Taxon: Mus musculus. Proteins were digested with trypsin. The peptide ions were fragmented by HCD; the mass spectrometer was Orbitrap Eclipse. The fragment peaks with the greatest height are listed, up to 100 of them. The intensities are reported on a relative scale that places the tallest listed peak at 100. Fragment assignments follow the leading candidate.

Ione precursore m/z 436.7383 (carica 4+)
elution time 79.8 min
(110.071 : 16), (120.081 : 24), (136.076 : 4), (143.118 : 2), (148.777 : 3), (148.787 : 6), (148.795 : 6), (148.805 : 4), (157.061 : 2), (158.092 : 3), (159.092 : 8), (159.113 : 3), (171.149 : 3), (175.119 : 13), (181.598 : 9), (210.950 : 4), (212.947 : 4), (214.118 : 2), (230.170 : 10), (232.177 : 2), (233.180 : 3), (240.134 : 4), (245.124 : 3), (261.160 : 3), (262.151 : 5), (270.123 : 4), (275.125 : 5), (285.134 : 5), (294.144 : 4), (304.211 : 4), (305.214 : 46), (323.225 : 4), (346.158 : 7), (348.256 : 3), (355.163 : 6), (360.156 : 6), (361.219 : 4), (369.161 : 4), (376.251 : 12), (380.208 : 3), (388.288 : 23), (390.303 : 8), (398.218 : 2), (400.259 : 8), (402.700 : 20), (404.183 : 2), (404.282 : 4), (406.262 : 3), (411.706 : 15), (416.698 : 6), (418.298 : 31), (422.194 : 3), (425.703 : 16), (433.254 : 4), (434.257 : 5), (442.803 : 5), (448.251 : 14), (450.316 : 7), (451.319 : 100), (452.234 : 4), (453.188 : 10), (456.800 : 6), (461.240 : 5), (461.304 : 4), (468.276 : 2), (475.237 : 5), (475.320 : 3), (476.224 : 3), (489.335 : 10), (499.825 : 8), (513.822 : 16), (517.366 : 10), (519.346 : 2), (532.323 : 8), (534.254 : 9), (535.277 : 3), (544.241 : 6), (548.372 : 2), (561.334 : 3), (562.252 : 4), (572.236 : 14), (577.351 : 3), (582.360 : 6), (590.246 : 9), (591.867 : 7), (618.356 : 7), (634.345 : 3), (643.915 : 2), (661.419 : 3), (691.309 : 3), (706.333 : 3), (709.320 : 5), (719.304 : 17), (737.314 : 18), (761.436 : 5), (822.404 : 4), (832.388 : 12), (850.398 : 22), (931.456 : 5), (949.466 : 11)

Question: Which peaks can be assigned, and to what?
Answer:
  451.319 y1
  582.360 y2
  453.188 b3
  590.246 b4
  737.314 b5
  369.161 b5^2
  850.398 b6
  425.703 b6^2
  949.466 b7
  475.237 b7^2
  572.236 b4-H2O
  719.304 b5-H2O
  360.156 b5-H2O^2
  832.388 b6-H2O
  416.698 b6-H2O^2
  931.456 b7-H2O
  562.252 a4
  709.320 a5
  822.404 a6
  398.218 int. HFL
  422.194 int. HHF
  535.277 int. HHFL
  110.071 imm(H)
  120.081 imm(F)
  159.092 imm(W)
  305.214 tag ion

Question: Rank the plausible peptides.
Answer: EWHHFLVVNMK[TMTpro] - 0.99

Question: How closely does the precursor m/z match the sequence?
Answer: m/z calculated: 436.7386. Resulting error: -0.6 ppm.

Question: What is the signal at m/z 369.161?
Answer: The m/z 369.161 peak is b5^2, meaning the first 5 residues (EWHHF), charge 2+.

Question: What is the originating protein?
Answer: Phosphatidylethanolamine-binding protein 1 (Pebp1, P70296), residues 83 to 93 (shared; other genes: 1).

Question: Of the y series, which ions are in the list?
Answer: y1 and y2.